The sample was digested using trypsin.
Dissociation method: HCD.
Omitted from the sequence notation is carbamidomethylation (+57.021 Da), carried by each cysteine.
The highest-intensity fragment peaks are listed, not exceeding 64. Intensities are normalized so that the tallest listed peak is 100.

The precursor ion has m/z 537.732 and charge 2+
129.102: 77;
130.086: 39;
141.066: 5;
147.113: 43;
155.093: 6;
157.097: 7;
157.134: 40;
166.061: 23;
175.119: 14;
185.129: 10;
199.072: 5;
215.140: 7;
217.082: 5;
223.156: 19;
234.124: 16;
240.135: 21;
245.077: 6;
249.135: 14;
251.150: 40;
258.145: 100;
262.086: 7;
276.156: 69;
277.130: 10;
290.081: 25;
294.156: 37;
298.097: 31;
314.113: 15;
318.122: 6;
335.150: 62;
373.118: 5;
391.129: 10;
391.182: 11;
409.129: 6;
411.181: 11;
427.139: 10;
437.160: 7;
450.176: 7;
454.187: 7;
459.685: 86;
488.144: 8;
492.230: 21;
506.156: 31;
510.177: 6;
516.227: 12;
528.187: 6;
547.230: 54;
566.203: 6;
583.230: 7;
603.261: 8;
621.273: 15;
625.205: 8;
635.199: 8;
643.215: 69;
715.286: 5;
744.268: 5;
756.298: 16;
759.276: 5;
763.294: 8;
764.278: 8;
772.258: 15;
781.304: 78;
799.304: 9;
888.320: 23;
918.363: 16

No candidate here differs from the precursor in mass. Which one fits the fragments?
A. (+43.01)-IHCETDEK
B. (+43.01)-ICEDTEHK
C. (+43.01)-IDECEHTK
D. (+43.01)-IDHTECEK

A.

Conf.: 99%
Peak labels: {"258.145": "y2-H2O", "459.685": "y7 2+", "781.304": "y6", "129.102": "a1", "276.156": "y2", "147.113": "y1", "130.086": "y1-NH3", "294.156": "b2", "298.097": "HC internal", "506.156": "CETD internal", "290.081": "CE internal", "492.230": "y4", "918.363": "y7", "621.273": "y5", "391.182": "y3", "391.129": "CET internal", "427.139": "HCE internal", "799.304": "b6", "764.278": "y6-NH3", "603.261": "y5-H2O", "763.294": "y6-H2O", "157.097": "b1", "454.187": "b3", "262.086": "CE-CO internal", "583.230": "b4", "528.187": "HCET internal", "409.129": "HCE-H2O internal", "245.077": "DE internal", "199.072": "TD-H2O internal", "373.118": "CET-H2O internal", "217.082": "TD internal"}